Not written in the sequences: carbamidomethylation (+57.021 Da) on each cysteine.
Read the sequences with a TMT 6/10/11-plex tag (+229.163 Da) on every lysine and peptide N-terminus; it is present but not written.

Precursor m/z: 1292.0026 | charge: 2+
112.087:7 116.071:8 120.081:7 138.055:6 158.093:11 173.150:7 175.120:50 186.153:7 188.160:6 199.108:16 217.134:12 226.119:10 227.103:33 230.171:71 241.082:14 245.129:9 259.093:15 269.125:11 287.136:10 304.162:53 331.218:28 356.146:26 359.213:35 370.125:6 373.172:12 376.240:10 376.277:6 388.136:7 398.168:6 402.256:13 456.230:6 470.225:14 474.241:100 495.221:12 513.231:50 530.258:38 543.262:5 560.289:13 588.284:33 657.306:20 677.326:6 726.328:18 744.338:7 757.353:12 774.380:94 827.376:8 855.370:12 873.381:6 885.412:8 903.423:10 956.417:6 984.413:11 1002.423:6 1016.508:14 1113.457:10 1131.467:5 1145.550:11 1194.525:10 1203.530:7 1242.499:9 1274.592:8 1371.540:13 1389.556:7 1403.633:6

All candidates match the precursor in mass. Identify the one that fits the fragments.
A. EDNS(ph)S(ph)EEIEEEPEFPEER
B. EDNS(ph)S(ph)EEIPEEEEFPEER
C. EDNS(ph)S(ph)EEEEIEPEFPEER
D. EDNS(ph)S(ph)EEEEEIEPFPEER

D fits best.

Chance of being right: 0.99
What each peak is: 112.087 imm. R-NH3, 120.081 imm. F, 158.093 y1-NH3, 175.120 y1, 199.108 EP-CO internal, 217.134 PF-CO internal, 227.103 EP internal, 230.171 whole tag, 241.082 EE-H2O internal, 245.129 PF internal, 259.093 EE internal, 287.136 y2-NH3, 304.162 y2, 331.218 a1, 356.146 PEE internal, 359.213 b1, 370.125 EEE-H2O internal, 388.136 EEE internal, 456.230 b2-H2O, 474.241 b2, 513.231 y4-NH3, 530.258 y4, 560.289 a3, 588.284 b3, 657.306 b4-H3PO4, 677.326 y5, 757.353 y6-NH3, 774.380 y6, 885.412 y7-H2O, 903.423 y7, 1016.508 y8, 1145.550 y9, 1274.592 y10, 1403.633 y11